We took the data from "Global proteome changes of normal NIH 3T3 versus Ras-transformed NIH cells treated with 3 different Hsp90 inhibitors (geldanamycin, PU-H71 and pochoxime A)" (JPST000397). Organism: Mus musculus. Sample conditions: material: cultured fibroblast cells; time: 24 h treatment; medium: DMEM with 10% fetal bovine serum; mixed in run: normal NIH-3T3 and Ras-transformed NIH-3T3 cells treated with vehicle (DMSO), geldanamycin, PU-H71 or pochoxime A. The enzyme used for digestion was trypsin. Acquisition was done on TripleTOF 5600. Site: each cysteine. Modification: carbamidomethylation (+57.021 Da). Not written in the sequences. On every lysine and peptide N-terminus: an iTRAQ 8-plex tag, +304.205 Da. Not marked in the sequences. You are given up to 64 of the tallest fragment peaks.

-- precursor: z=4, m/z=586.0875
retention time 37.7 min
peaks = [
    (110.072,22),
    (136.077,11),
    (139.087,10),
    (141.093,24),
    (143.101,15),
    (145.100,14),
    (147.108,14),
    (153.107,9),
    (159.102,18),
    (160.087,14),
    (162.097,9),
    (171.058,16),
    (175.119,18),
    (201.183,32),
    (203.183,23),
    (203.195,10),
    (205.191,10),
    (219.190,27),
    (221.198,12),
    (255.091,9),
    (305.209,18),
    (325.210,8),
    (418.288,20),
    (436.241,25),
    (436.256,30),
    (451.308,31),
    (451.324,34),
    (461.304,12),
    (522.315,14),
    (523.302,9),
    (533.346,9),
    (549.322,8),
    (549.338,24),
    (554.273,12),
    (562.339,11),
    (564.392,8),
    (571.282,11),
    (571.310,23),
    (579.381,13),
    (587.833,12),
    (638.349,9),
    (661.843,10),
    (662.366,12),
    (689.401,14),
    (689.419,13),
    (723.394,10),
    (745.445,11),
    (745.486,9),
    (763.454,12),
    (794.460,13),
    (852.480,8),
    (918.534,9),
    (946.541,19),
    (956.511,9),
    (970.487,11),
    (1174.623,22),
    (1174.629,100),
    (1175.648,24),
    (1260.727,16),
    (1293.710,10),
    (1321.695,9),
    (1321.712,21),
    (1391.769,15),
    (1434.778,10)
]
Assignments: 451.32 y(1), 579.38 y(2), 794.46 y(4), 689.42 b(3), 946.54 b(5), 1174.63 b(7), 587.83 b(7)²⁺, 1321.71 b(8), 1434.78 b(9), 562.34 y(2)-NH3, 689.40 y(9)-H2O²⁺, 918.53 a(5), 1293.71 a(8)
ID: RLDQELDFILSQQK
P(correct): 99%
Elemental formula: C90[13C]14H173N27[15N]2O31
Mass error: -2.3 ppm
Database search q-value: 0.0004
From protein: Nuclear pore glycoprotein p62 (Nup62, Q63850)
Protein positions: 392-405
Neutral mass: 2340.321 Da